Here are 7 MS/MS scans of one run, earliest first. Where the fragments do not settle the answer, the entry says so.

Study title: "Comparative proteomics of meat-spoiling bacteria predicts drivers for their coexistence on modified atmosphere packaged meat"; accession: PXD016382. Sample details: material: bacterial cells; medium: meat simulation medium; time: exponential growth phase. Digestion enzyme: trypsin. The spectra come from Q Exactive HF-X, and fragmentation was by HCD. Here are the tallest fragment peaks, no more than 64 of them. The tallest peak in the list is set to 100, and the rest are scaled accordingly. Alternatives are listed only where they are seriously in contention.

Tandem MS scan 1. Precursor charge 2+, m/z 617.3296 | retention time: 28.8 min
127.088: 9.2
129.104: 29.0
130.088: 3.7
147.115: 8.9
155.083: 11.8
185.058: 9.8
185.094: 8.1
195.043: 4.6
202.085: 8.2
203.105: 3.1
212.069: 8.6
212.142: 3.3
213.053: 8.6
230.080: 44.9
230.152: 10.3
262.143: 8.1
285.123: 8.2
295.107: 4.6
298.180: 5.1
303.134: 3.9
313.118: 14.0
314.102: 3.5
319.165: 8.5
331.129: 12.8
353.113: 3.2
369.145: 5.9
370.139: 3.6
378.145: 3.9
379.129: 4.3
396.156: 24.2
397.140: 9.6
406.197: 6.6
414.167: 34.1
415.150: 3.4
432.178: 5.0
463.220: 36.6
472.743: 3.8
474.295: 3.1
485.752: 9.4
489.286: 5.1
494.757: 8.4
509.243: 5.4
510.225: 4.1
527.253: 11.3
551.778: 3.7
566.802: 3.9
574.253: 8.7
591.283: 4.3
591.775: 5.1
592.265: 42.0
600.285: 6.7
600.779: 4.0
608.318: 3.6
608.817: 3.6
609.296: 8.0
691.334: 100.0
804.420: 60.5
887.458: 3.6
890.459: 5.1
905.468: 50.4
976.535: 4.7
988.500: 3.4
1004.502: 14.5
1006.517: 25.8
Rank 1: TKNTEADVLDK, probability 0.90
Modifications: none | Error: +16.0 ppm | Residues the ladder does not order: T4-D7, V8-L9
Ion assignments:
127.088: 9.2 ?
129.104: 29.0 y1-H2O
130.088: 3.7 y1-NH3
147.115: 8.9 y1
155.083: 11.8 ?
185.058: 9.8 ?
185.094: 8.1 ?
195.043: 4.6 ?
202.085: 8.2 ?
203.105: 3.1 ?
212.069: 8.6 ?
212.142: 3.3 b2-H2O
213.053: 8.6 ?
230.080: 44.9 ?
230.152: 10.3 b2
262.143: 8.1 y2
285.123: 8.2 ?
295.107: 4.6 ?
298.180: 5.1 ?
303.134: 3.9 ?
313.118: 14.0 ?
314.102: 3.5 ?
319.165: 8.5 ?
331.129: 12.8 ?
353.113: 3.2 ?
369.145: 5.9 ?
370.139: 3.6 ?
378.145: 3.9 ?
379.129: 4.3 ?
396.156: 24.2 ?
397.140: 9.6 ?
406.197: 6.6 ?
414.167: 34.1 ?
415.150: 3.4 ?
432.178: 5.0 ?
463.220: 36.6 ?
472.743: 3.8 ?
474.295: 3.1 y4
485.752: 9.4 ?
489.286: 5.1 ?
494.757: 8.4 ?
509.243: 5.4 ?
510.225: 4.1 ?
527.253: 11.3 ?
551.778: 3.7 ?
566.802: 3.9 y10++
574.253: 8.7 ?
591.283: 4.3 ?
591.775: 5.1 ?
592.265: 42.0 ?
600.285: 6.7 ?
600.779: 4.0 ?
608.318: 3.6 p-H2O++
608.817: 3.6 p-NH3++
609.296: 8.0 ?
691.334: 100.0 ?
804.420: 60.5 ?
887.458: 3.6 ?
890.459: 5.1 y8
905.468: 50.4 ?
976.535: 4.7 ?
988.500: 3.4 ?
1004.502: 14.5 y9
1006.517: 25.8 ?
Looks chimeric with: DNTTIVEGSGDK [z=2] - b2 230.080, y3 319.165, b3 331.129, y4 406.197, b4 432.178, y5 463.220, y6 592.265, y7 691.334, y8 804.420, y9 905.468, y10 1006.517

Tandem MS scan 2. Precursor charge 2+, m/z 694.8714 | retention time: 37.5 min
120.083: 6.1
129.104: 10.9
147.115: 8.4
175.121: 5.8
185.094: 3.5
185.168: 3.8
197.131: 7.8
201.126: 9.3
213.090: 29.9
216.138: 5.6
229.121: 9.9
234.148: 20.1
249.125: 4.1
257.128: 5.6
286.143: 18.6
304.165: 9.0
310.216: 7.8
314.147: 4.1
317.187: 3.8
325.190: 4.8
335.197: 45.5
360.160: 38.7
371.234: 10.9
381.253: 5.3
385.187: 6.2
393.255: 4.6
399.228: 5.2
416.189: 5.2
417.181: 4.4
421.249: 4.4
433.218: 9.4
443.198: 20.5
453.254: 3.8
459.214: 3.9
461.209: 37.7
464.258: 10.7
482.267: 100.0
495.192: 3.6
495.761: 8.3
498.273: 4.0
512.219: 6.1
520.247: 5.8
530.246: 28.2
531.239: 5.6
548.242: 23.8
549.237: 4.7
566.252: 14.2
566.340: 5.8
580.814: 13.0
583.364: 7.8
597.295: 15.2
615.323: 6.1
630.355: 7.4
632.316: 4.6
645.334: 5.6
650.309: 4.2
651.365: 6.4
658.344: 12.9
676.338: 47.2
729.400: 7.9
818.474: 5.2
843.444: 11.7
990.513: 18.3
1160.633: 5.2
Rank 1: VEGIFNAKPEER, probability 0.99
Modifications: none | Error: +13.4 ppm | Residues the ladder does not order: A7-E10
Ion assignments:
120.083: 6.1 immonium F
129.104: 10.9 ?
147.115: 8.4 ?
175.121: 5.8 y1
185.094: 3.5 ?
185.168: 3.8 ?
197.131: 7.8 ?
201.126: 9.3 a2
213.090: 29.9 ?
216.138: 5.6 ?
229.121: 9.9 b2
234.148: 20.1 ?
249.125: 4.1 ?
257.128: 5.6 ?
286.143: 18.6 b3
304.165: 9.0 y2
310.216: 7.8 ?
314.147: 4.1 ?
317.187: 3.8 ?
325.190: 4.8 ?
335.197: 45.5 ?
360.160: 38.7 ?
371.234: 10.9 a4
381.253: 5.3 ?
385.187: 6.2 ?
393.255: 4.6 ?
399.228: 5.2 b4
416.189: 5.2 ?
417.181: 4.4 ?
421.249: 4.4 ?
433.218: 9.4 ?
443.198: 20.5 ?
453.254: 3.8 ?
459.214: 3.9 ?
461.209: 37.7 ?
464.258: 10.7 ?
482.267: 100.0 ?
495.192: 3.6 ?
495.761: 8.3 y8++
498.273: 4.0 ?
512.219: 6.1 ?
520.247: 5.8 ?
530.246: 28.2 ?
531.239: 5.6 ?
548.242: 23.8 ?
549.237: 4.7 ?
566.252: 14.2 ?
566.340: 5.8 ?
580.814: 13.0 y10++
583.364: 7.8 ?
597.295: 15.2 ?
615.323: 6.1 ?
630.355: 7.4 ?
632.316: 4.6 ?
645.334: 5.6 y11++
650.309: 4.2 ?
651.365: 6.4 ?
658.344: 12.9 ?
676.338: 47.2 ?
729.400: 7.9 y6
818.474: 5.2 ?
843.444: 11.7 y7
990.513: 18.3 y8
1160.633: 5.2 ?

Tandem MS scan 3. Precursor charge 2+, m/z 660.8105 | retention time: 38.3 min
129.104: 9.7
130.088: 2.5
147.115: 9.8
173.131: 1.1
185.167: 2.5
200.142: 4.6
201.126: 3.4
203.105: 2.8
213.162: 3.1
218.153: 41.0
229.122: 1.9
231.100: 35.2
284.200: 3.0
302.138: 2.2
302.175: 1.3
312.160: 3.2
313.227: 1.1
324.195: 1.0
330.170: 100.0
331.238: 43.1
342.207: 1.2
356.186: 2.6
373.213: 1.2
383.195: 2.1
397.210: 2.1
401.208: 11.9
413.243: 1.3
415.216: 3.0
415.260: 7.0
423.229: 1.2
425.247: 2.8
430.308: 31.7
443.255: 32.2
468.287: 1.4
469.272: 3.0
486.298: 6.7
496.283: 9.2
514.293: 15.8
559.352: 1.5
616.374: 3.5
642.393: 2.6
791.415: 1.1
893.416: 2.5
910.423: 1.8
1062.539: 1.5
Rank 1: (-17.03)-QDAIDKEDFEK, probability 0.90
Modifications: cyclisation to pyroglutamate on the N-terminus | Error: +13.9 ppm | Residues the ladder does not order: Q1-I4, D5-D8, F9-E10
Ion assignments:
129.104: 9.7 y1-H2O
130.088: 2.5 y1-NH3
147.115: 9.8 y1
173.131: 1.1 ?
185.167: 2.5 ?
200.142: 4.6 ?
201.126: 3.4 ?
203.105: 2.8 ?
213.162: 3.1 ?
218.153: 41.0 ?
229.122: 1.9 ?
231.100: 35.2 ?
284.200: 3.0 ?
302.138: 2.2 ?
302.175: 1.3 ?
312.160: 3.2 ?
313.227: 1.1 ?
324.195: 1.0 ?
330.170: 100.0 ?
331.238: 43.1 ?
342.207: 1.2 ?
356.186: 2.6 ?
373.213: 1.2 ?
383.195: 2.1 ?
397.210: 2.1 ?
401.208: 11.9 ?
413.243: 1.3 ?
415.216: 3.0 ?
415.260: 7.0 ?
423.229: 1.2 y3
425.247: 2.8 ?
430.308: 31.7 ?
443.255: 32.2 ?
468.287: 1.4 ?
469.272: 3.0 ?
486.298: 6.7 ?
496.283: 9.2 ?
514.293: 15.8 ?
559.352: 1.5 ?
616.374: 3.5 ?
642.393: 2.6 ?
791.415: 1.1 ?
893.416: 2.5 ?
910.423: 1.8 y7
1062.539: 1.5 ?

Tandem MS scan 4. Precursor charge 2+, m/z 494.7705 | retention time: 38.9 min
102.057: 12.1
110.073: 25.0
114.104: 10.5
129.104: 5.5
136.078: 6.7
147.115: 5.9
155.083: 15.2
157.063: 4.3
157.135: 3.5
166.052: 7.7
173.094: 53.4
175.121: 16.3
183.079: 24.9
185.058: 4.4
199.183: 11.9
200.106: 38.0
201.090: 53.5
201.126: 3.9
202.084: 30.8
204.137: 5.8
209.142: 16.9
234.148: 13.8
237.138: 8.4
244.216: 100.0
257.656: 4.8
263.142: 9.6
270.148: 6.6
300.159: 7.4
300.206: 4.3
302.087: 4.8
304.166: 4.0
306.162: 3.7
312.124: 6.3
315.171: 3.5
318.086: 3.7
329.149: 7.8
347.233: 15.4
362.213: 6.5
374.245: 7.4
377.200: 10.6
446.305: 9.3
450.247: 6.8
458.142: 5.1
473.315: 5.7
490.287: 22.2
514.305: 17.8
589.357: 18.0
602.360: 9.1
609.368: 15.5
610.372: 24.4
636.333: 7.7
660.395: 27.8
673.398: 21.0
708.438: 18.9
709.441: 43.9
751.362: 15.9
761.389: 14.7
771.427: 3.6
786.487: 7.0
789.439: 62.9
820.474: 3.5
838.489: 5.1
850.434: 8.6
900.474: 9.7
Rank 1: AQEAVLAMR, probability 0.99
Modifications: none | Error: +9.4 ppm | Residues the ladder does not order: A1-Q2
Ion assignments:
102.057: 12.1 immonium E
110.073: 25.0 ?
114.104: 10.5 ?
129.104: 5.5 ?
136.078: 6.7 ?
147.115: 5.9 ?
155.083: 15.2 ?
157.063: 4.3 ?
157.135: 3.5 ?
166.052: 7.7 ?
173.094: 53.4 ?
175.121: 16.3 y1
183.079: 24.9 b2-NH3
185.058: 4.4 ?
199.183: 11.9 ?
200.106: 38.0 b2
201.090: 53.5 ?
201.126: 3.9 ?
202.084: 30.8 ?
204.137: 5.8 ?
209.142: 16.9 ?
234.148: 13.8 ?
237.138: 8.4 ?
244.216: 100.0 ?
257.656: 4.8 ?
263.142: 9.6 ?
270.148: 6.6 ?
300.159: 7.4 internal EAV
300.206: 4.3 ?
302.087: 4.8 ?
304.166: 4.0 ?
306.162: 3.7 y2
312.124: 6.3 b3-NH3
315.171: 3.5 ?
318.086: 3.7 ?
329.149: 7.8 b3
347.233: 15.4 ?
362.213: 6.5 ?
374.245: 7.4 ?
377.200: 10.6 y3
446.305: 9.3 ?
450.247: 6.8 y8-H2O++
458.142: 5.1 ?
473.315: 5.7 ?
490.287: 22.2 y4
514.305: 17.8 ?
589.357: 18.0 y5
602.360: 9.1 ?
609.368: 15.5 ?
610.372: 24.4 ?
636.333: 7.7 ?
660.395: 27.8 y6
673.398: 21.0 ?
708.438: 18.9 ?
709.441: 43.9 ?
751.362: 15.9 ?
761.389: 14.7 ?
771.427: 3.6 y7-H2O
786.487: 7.0 ?
789.439: 62.9 y7
820.474: 3.5 ?
838.489: 5.1 ?
850.434: 8.6 ?
900.474: 9.7 y8-NH3

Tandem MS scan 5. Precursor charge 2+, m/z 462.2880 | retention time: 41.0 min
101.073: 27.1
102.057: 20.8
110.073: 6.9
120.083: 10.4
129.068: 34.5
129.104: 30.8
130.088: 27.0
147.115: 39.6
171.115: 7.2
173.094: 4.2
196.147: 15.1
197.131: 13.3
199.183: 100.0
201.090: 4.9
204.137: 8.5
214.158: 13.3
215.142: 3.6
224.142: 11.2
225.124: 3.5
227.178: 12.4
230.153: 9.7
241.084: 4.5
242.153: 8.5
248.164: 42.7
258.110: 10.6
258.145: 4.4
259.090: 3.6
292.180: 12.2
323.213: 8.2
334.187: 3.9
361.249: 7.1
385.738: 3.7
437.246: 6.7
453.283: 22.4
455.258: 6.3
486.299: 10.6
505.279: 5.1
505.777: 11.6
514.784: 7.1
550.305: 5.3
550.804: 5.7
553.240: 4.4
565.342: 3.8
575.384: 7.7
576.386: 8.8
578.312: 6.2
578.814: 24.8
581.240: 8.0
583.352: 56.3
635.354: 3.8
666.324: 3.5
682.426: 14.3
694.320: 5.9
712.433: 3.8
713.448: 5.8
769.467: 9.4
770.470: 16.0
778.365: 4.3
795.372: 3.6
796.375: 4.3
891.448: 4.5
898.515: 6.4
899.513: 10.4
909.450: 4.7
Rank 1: QIVPPLEK, probability 0.99
Modifications: none | Error: +13.7 ppm | Residues the ladder does not order: Q1-I2, P5-E7
Ion assignments:
101.073: 27.1 a1
102.057: 20.8 immonium E
110.073: 6.9 ?
120.083: 10.4 ?
129.068: 34.5 ?
129.104: 30.8 y1-H2O
130.088: 27.0 y1-NH3
147.115: 39.6 y1
171.115: 7.2 ?
173.094: 4.2 ?
196.147: 15.1 ?
197.131: 13.3 ?
199.183: 100.0 ?
201.090: 4.9 ?
204.137: 8.5 ?
214.158: 13.3 a2
215.142: 3.6 ?
224.142: 11.2 b2-H2O
225.124: 3.5 b2-NH3
227.178: 12.4 ?
230.153: 9.7 ?
241.084: 4.5 ?
242.153: 8.5 b2
248.164: 42.7 ?
258.110: 10.6 ?
258.145: 4.4 y2-H2O
259.090: 3.6 ?
292.180: 12.2 y5++
323.213: 8.2 b3-H2O
334.187: 3.9 ?
361.249: 7.1 ?
385.738: 3.7 ?
437.246: 6.7 internal PPLE
453.283: 22.4 p-H2O++
455.258: 6.3 ?
486.299: 10.6 y4
505.279: 5.1 ?
505.777: 11.6 ?
514.784: 7.1 ?
550.305: 5.3 ?
550.804: 5.7 ?
553.240: 4.4 ?
565.342: 3.8 y5-H2O
575.384: 7.7 ?
576.386: 8.8 ?
578.312: 6.2 ?
578.814: 24.8 ?
581.240: 8.0 ?
583.352: 56.3 y5
635.354: 3.8 ?
666.324: 3.5 ?
682.426: 14.3 y6
694.320: 5.9 ?
712.433: 3.8 ?
713.448: 5.8 ?
769.467: 9.4 ?
770.470: 16.0 ?
778.365: 4.3 ?
795.372: 3.6 ?
796.375: 4.3 ?
891.448: 4.5 ?
898.515: 6.4 ?
899.513: 10.4 ?
909.450: 4.7 ?
Looks chimeric with: LIGAEEGHITLTK [z=3] - b2 227.178, y2 248.164, y3 361.249, y5 575.384, y7 769.467, y8 898.515

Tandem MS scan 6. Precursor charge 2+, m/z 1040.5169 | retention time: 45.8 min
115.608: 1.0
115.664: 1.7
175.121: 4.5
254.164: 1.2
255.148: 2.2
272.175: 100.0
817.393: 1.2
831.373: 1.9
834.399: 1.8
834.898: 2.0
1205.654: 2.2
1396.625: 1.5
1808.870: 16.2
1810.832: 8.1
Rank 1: LIADVYTSDREPFEGDPR, probability 0.60
Ion assignments:
115.608: 1.0 ?
115.664: 1.7 ?
175.121: 4.5 y1
254.164: 1.2 y2-H2O
255.148: 2.2 y2-NH3
272.175: 100.0 y2
817.393: 1.2 y7
831.373: 1.9 ?
834.399: 1.8 y14++
834.898: 2.0 y14++ isotope
1205.654: 2.2 ?
1396.625: 1.5 ?
1808.870: 16.2 b16
1810.832: 8.1 ?

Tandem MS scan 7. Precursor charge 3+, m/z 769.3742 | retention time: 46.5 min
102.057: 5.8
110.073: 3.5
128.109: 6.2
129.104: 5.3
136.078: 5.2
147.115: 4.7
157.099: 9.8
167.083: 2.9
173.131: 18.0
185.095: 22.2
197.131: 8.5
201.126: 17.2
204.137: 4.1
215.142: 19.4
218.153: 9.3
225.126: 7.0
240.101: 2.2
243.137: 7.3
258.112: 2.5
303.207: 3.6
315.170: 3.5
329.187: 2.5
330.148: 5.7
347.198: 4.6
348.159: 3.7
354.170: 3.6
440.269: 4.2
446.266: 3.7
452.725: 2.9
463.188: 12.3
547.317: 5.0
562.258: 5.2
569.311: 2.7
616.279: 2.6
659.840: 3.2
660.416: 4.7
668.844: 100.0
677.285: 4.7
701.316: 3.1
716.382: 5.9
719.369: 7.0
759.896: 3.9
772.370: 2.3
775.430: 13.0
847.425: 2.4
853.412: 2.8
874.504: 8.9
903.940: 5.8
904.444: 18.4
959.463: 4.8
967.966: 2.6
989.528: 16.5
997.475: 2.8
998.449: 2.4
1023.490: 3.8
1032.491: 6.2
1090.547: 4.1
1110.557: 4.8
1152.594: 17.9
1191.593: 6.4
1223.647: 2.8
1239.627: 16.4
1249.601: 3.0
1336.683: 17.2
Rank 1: ELEQTYDHVTSVGMFEHVGK, probability 0.99
Modifications: none | Error: +14.0 ppm | Residues the ladder does not order: E1-L2, Y6-V9, S11-V12
Ion assignments:
102.057: 5.8 a1
110.073: 3.5 immonium H
128.109: 6.2 ?
129.104: 5.3 y1-H2O
136.078: 5.2 immonium Y
147.115: 4.7 y1
157.099: 9.8 ?
167.083: 2.9 ?
173.131: 18.0 ?
185.095: 22.2 ?
197.131: 8.5 ?
201.126: 17.2 ?
204.137: 4.1 y2
215.142: 19.4 a2
218.153: 9.3 ?
225.126: 7.0 b2-H2O
240.101: 2.2 ?
243.137: 7.3 b2
258.112: 2.5 ?
303.207: 3.6 y3
315.170: 3.5 ?
329.187: 2.5 ?
330.148: 5.7 ?
347.198: 4.6 ?
348.159: 3.7 ?
354.170: 3.6 b3-H2O
440.269: 4.2 y4
446.266: 3.7 ?
452.725: 2.9 y8++
463.188: 12.3 ?
547.317: 5.0 ?
562.258: 5.2 ?
569.311: 2.7 y5
616.279: 2.6 ?
659.840: 3.2 ?
660.416: 4.7 ?
668.844: 100.0 ?
677.285: 4.7 ?
701.316: 3.1 ?
716.382: 5.9 y6
719.369: 7.0 ?
759.896: 3.9 ?
772.370: 2.3 ?
775.430: 13.0 ?
847.425: 2.4 y7
853.412: 2.8 y15++
874.504: 8.9 ?
903.940: 5.8 y16++
904.444: 18.4 y8
959.463: 4.8 y17-NH3++
967.966: 2.6 y17++
989.528: 16.5 ?
997.475: 2.8 ?
998.449: 2.4 ?
1023.490: 3.8 y18-H2O++
1032.491: 6.2 y18++
1090.547: 4.1 y10
1110.557: 4.8 ?
1152.594: 17.9 ?
1191.593: 6.4 y11
1223.647: 2.8 ?
1239.627: 16.4 ?
1249.601: 3.0 ?
1336.683: 17.2 ?
Looks chimeric with: NTVIIATSNAGFSDK [z=2] - b3 315.170, y10 997.475, y11 1110.557, y12 1223.647